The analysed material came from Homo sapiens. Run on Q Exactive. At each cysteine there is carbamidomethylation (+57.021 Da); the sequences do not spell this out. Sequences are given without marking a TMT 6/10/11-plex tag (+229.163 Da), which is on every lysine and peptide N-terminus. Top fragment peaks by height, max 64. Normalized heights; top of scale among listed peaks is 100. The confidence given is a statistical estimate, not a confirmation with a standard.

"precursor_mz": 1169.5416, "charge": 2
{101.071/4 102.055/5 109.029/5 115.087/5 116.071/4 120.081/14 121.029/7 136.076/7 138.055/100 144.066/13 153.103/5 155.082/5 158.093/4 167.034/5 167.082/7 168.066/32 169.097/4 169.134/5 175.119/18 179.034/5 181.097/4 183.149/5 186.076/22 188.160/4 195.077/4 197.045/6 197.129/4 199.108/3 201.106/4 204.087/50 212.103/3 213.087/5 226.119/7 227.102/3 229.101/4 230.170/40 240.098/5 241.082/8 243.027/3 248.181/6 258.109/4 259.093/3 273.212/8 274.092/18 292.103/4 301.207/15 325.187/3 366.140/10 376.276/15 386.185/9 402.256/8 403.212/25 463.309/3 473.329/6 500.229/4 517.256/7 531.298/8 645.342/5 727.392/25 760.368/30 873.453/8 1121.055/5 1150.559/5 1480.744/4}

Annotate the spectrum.
175.119 y1, 403.212 y3, 517.256 y4, 727.392 y6, 301.207 b1, 402.256 b2, 531.298 b3, 645.342 b4, 760.368 b5, 873.453 b6, 1150.559 b8, 158.093 y1-NH3, 386.185 y3-NH3, 500.229 y4-NH3, 1480.744 y12-H3PO4, 273.212 a1, 325.187 int PLN, 102.055 immonium E, 120.081 immonium F, 136.076 immonium Y, 230.170 whole tag

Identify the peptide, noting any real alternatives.
ATENDIYNFFS[Phospho]PLNPMR [0.99]

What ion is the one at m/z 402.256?
The peak at m/z 402.256 comes from b2, that is, the first 2 residues (AT), charge 1+.

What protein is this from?
Heterogeneous nuclear ribonucleoprotein H2 (HNRNPH2, P55795), residues 300 to 316.

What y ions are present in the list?
y1, y3, y4 and y6.